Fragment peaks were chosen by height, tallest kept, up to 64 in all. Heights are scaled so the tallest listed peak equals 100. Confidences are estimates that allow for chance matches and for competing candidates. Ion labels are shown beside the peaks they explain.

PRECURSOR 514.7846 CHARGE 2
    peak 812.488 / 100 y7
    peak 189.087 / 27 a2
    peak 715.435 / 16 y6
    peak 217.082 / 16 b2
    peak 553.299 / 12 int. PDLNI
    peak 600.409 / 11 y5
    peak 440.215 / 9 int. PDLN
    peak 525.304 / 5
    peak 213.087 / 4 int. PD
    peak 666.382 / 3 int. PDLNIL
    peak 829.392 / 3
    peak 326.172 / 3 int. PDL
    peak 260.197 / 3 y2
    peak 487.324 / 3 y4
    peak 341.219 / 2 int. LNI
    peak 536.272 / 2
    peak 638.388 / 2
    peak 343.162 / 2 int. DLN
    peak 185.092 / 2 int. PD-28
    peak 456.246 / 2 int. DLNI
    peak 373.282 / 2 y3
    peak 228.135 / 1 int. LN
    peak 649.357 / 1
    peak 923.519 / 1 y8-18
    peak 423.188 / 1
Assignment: SEPDLNILK
How sure: near certain
Mods: none
Formula: C45H77N11O16
Precursor mass error: -0.3 ppm
Share of listed intensity explained: 94%
Cleavages seen: 6 of 8
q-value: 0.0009
Residues the ladder does not order: S1-E2, L8-K9

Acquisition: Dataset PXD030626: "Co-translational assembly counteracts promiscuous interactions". The sample was prepared from Saccharomyces cerevisiae. Sample details: material: affinity pull-down eluate. The proteins had been digested by trypsin. Acquired on Orbitrap Fusion Lumos. Charge deconvolution was applied to those fragments whose charge was readable.